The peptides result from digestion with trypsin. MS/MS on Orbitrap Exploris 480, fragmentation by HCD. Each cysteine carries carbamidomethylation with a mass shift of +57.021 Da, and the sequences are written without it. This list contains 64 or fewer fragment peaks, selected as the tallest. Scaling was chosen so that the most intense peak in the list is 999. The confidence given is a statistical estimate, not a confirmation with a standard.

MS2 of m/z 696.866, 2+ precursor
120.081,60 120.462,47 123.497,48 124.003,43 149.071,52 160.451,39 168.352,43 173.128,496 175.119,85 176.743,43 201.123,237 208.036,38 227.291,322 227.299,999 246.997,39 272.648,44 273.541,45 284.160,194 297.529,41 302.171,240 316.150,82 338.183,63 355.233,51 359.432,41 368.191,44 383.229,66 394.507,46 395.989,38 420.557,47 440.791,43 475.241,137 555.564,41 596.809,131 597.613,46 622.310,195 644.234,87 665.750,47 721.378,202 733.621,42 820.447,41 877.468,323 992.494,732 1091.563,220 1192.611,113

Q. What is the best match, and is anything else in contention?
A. {"SLTVDGVVFHYR": "99%"}

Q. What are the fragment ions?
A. [(992.49, "y8"), (173.13, "a2"), (877.47, "y7"), (302.17, "b3"), (201.12, "b2"), (1091.56, "y9"), (721.38, "y5"), (622.31, "y4"), (284.16, "b3-H2O"), (475.24, "y3"), (596.81, "y10(2+)"), (1192.61, "y10"), (175.12, "y1"), (316.15, "internal TVD"), (383.23, "b4-H2O"), (338.18, "y2"), (120.08, "immonium F"), (820.45, "y6")]

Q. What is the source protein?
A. Versican core protein (VCAN, P13611), residues 144 to 155.

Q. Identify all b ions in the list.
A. b2 and b3.